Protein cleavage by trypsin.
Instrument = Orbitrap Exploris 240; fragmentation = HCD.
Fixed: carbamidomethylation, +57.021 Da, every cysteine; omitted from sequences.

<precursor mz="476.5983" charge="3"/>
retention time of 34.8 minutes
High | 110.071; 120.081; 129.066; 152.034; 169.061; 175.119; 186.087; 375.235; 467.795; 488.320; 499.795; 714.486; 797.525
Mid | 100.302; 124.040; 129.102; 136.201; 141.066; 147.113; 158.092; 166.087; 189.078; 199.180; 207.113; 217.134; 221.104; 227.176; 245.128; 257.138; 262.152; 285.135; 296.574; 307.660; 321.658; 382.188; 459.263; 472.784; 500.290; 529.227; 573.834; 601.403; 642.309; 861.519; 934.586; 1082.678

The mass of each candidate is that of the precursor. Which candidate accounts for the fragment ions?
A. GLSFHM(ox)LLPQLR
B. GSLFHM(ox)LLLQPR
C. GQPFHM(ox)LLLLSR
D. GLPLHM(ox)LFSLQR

Answer: C (GQPFHM(ox)LLLLSR). The b and y ion matches total 1 for A, 1 for B, 9 for C and 1 for D.

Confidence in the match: 0.99
Ions assigned: 110.071 imm(H), 120.081 imm(F), 158.092 a(2), 169.061 b(2)-NH3, 175.119 y(1), 186.087 b(2), 199.180 int(LL-CO), 217.134 int(PF-CO), 227.176 int(LL), 245.128 int(PF), 257.138 int(FH-CO), 262.152 y(2), 285.135 int(FH), 375.235 y(3), 382.188 int(PFH), 467.795 y(8)-CH4SO 2+, 488.320 y(4), 499.795 y(8) 2+, 601.403 y(5), 642.309 int(PFHM(ox)L), 714.486 y(6), 797.525 y(7)-CH4SO, 861.519 y(7), 934.586 y(8)-CH4SO